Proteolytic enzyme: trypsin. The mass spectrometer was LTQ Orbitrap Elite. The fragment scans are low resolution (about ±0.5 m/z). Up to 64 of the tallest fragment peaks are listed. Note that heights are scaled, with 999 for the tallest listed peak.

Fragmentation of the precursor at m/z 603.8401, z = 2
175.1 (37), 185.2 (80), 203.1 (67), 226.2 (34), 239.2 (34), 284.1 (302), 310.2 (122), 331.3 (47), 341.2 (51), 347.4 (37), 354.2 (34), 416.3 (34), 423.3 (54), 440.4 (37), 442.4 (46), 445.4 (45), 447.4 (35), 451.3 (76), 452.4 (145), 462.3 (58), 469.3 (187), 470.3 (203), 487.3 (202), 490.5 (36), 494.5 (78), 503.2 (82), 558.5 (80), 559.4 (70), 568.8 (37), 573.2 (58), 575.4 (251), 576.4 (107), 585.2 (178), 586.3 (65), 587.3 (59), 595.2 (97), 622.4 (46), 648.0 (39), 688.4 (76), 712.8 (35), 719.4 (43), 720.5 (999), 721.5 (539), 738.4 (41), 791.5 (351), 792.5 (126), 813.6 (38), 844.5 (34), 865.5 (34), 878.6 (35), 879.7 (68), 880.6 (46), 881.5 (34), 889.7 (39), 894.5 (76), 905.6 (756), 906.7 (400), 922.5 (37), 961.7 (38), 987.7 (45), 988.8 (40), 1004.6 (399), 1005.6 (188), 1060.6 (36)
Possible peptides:
* TTVNAPSLLYK: 0.99
Modified residues: none
Monoisotopic mass: 1205.6656 Da
Error: +0.0 ppm
Cleavages seen: 7 of 10
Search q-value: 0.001
Order taken from the database: P6-L8
Peak labels: y2 310.2 | y3 423.3 | y6 720.5 | y7 791.5 | y8 905.6 | y9 1004.6 | y9²⁺ 503.2 | b2 203.1 | b4 416.3 | b5 487.3 | b10 1060.6 | b2-H2O 185.2 | b3-H2O 284.1 | b5-H2O 469.3 | b5-NH3 470.3 | a2 175.1 | p-H2O²⁺ 595.2 | y6 13C 721.5 | y7 13C 792.5 | y8 13C 906.7 | y9 13C 1005.6